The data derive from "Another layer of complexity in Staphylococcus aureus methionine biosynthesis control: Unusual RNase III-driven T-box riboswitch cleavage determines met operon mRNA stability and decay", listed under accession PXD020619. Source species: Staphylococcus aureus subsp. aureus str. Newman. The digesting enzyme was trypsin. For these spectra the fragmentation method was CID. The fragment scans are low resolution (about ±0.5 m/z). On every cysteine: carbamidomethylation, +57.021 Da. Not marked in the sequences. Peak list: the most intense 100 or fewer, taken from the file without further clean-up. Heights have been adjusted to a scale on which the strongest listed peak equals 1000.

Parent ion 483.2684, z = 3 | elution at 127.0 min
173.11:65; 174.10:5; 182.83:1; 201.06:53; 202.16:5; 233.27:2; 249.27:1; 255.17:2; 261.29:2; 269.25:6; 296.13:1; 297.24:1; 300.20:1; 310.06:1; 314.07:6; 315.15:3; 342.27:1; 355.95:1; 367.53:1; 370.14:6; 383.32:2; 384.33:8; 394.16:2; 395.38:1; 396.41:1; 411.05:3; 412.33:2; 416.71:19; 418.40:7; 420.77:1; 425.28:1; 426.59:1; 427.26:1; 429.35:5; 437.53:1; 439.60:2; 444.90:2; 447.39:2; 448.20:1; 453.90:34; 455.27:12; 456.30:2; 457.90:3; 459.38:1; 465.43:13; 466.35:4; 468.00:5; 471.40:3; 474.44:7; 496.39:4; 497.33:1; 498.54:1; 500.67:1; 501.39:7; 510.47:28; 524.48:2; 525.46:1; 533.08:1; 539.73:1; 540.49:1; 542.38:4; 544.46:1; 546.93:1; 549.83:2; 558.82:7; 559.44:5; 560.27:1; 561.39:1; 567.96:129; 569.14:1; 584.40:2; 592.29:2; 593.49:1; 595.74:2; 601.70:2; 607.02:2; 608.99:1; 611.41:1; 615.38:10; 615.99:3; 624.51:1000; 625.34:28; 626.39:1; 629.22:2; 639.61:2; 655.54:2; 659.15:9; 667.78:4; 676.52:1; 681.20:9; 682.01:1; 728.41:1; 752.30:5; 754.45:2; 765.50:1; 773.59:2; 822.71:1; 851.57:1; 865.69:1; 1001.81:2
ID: SLLDIASHDLK[Label:13C(6)15N(2)]DI (prob. 90%)
Formula: C57[13C]6H106N14[15N]2O22 | Calculated monoisotopic mass: 1446.7810 Da | Share of listed intensity explained: 81% | Cleavages seen: 4 of 12 | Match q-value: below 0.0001 | Order not shown by the fragments: S1-L2, A6-I13
Fragment ions: 624.51: y11++, 567.96: y10++, 173.11: a2, 201.06: b2, 453.90: y8++, 510.47: y9++